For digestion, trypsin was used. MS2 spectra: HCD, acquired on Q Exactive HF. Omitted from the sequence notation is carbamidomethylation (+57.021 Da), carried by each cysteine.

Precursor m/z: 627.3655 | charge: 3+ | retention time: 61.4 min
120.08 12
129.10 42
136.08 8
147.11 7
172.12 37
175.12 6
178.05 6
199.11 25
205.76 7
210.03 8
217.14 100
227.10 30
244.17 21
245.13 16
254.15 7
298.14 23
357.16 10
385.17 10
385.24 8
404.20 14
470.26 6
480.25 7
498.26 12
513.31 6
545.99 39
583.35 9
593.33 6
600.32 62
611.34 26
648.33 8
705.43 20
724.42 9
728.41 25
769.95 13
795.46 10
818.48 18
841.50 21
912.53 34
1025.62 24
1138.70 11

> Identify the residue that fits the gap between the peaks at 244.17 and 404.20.
A difference of 160.03 is observed; it matches cysteine (C) with carbamidomethylation, residue mass 160.03.

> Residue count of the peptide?
A total of 17 residues.

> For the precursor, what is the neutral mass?
1879.075 Da, from (m/z − 1.00728) × 3.

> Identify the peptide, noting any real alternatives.
MLPEASLLIAIKPVCPK
Estimated probability: 99%
Runners-up: nothing close

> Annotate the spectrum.
147.11,y1
244.17,y2
404.20,y3
600.32,y5
728.41,y6
841.50,y7
912.53,y8
1025.62,y9
513.31,y9 2+
1138.70,y10
705.43,y13 2+
769.95,y14 2+
818.48,y15 2+
545.99,y15 3+
245.13,b2
129.10,y1-H2O
217.14,a2
199.11,PE-CO internal
227.10,PE internal
298.14,PEA internal
357.16,PVC internal
385.17,PEAS internal
385.24,ASLL internal
498.26,PEASL internal
611.34,PEASLL internal